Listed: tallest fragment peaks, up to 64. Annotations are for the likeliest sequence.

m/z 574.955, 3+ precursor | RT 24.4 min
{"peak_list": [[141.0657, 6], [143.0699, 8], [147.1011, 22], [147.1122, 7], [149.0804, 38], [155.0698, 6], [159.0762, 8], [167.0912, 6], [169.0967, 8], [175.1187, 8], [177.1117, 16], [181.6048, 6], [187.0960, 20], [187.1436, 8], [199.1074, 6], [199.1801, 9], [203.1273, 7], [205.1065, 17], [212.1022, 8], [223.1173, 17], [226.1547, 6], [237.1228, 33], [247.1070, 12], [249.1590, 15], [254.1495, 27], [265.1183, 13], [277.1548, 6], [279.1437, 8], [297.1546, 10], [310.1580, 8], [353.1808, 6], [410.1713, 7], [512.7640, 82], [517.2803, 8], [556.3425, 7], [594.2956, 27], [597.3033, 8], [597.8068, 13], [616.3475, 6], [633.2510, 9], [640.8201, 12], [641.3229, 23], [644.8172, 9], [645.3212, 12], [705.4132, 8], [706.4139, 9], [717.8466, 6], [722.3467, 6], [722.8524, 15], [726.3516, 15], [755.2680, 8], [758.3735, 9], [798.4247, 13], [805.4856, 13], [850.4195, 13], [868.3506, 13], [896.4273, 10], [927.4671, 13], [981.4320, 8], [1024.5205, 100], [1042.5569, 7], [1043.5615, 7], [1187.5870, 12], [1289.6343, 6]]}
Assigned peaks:
y(1) 147.1122
y(6) 798.4247
y(7) 927.4671
y(8) 1024.5205
y(8)++ 512.7640
y(9) 1187.5870
y(9)++ 594.2956
y(10)++ 644.8172
y(11)++ 726.3516
b(2) 159.0762
b(2)-H2O 141.0657
b(3)-H2O 254.1495
y(10)++ iso1 645.3212
Ranked matches:
#1 GTLYTYPENFRAYK [99%]
Chemical formula: C81H115N19O23
Monoisotopic mass: 1721.8413 Da
Intensity explained: 37%
Bonds covered: 8 of 13
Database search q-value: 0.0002
Residues the ladder does not order: G1-T2, N9-Y13

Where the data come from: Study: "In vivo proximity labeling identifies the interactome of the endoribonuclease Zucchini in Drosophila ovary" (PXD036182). The sample was sourced from Drosophila melanogaster. The protease here was trypsin. Data were collected with HCD fragmentation on Orbitrap Eclipse.